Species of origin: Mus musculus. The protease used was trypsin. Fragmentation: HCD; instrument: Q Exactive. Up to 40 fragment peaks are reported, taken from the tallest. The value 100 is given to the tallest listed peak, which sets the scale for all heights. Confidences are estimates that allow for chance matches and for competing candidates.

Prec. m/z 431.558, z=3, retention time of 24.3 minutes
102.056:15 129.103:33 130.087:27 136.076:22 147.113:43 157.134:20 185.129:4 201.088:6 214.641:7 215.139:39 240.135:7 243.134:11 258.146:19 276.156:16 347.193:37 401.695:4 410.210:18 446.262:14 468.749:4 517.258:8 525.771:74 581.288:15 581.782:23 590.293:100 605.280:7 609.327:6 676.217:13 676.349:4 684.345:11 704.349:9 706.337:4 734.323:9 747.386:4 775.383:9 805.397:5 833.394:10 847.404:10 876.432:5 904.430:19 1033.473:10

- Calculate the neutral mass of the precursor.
  The m/z less the proton mass (1.00728), all multiplied by 3, is 1291.652 Da.

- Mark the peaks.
  102.056  imm(E)
129.103  y1-H2O
130.087  y1-NH3
136.076  imm(Y)
147.113  y1
201.088  internal-AE
215.139  a2
243.134  b2
258.146  y2-H2O
276.156  y2
347.193  y3
446.262  y4
468.749  y8++
517.258  y9-NH3++
525.771  y9++
581.288  y10-H2O++
581.782  y10-NH3++
590.293  y10++
609.327  y5
684.345  b6
706.337  y6-NH3
847.404  b7

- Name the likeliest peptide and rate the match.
  LENRGNYVAEK - 99%

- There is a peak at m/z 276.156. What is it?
  It is y2 at m/z 276.156: the last 2 residues (EK), charge 1+.

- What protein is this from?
  Betaine--homocysteine S-methyltransferase 1 (Bhmt, O35490), residues 83 to 93 (other genes whose proteins hold it: 1).